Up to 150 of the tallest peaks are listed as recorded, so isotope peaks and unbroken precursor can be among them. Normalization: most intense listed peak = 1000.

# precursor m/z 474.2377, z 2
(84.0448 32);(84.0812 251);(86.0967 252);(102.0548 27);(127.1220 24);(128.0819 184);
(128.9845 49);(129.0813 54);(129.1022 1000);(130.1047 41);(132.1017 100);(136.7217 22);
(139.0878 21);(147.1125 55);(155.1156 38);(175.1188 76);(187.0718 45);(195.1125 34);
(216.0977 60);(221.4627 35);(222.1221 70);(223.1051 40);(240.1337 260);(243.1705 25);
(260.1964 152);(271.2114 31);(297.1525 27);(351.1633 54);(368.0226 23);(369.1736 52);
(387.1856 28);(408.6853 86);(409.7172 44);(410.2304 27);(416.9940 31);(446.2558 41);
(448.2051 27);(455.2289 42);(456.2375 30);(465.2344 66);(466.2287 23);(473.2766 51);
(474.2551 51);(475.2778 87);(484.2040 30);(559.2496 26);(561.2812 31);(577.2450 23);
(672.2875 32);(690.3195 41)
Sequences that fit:
- EKEDGEKI: high, 99%
Elemental formula: C39H66N10O17 | Mass error: +0.1 ppm | Share of listed intensity explained: 38% | Backbone bonds with an ion: 6 of 7 | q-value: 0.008 | Protein match: DNA-directed RNA polymerase subunit omega (rpoZ, Q04J38) | Precursor neutral mass: 946.461 Da | Order taken from the database: G5-E6
Peaks accounted for:
240.13 → b2-H2O
86.10 → immonium L/I
84.08 → immonium K-NH3
260.20 → y2
132.10 → y1
408.69 → b7^2
465.23 → precursor-H2O^2
369.17 → b3-H2O
409.72 → y7^2
690.32 → y6
446.26 → y4
84.04 → immonium E-H2O
561.28 → y5
484.20 → b4-H2O
387.19 → b3
102.05 → a1
243.17 → y2-NH3

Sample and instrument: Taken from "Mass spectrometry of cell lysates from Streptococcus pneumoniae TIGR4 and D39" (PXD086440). Species listed for the study: Streptococcus pneumoniae TIGR4 and Streptococcus pneumoniae D39. Conditions of this sample: strain: D39; genotype: wild type; material: cell lysate; extract: size-exclusion fractions 4-5, >10 kDa, SDS-PAGE band. Digestion of the proteins employed trypsin. These are HCD spectra acquired on Q Exactive HF.